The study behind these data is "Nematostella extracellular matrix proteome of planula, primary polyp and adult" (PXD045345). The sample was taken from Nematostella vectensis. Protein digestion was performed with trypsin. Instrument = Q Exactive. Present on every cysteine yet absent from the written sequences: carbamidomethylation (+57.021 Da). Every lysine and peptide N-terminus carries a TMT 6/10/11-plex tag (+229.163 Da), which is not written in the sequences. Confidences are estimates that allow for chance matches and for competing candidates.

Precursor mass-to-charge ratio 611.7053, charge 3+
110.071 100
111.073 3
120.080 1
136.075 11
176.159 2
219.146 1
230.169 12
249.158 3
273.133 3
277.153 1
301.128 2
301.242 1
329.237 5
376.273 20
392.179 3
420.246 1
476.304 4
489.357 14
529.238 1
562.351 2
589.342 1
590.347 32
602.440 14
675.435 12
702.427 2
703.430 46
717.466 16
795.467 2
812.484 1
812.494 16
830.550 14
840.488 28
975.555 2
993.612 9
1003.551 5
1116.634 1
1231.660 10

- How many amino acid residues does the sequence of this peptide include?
  Number of residues: 11.

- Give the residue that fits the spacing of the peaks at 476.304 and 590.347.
  It works out to 114.043, which fits asparagine (N) (residue mass 114.043).

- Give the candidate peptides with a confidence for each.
  VFNLHYLDLLK [very strong, 99%]

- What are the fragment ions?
  110.071  imm H
111.073  imm H isotope
120.080  imm F
136.075  imm Y
230.169  cleaved tag
249.158  internal-YL-CO
273.133  internal-HY-CO
277.153  internal-YL
301.128  internal-HY
301.242  a1+
329.237  b1+
376.273  y1+
392.179  internal-YLD
476.304  b2+
489.357  y2+
529.238  internal-HYLD
562.351  a3+
590.347  b3+
602.440  y3+
675.435  a4+
703.430  b4+
717.466  y4+
812.494  a5+
830.550  y5+
840.488  b5+
975.555  a6+
993.612  y6+
1003.551  b6+
1116.634  b7+
1231.660  b8+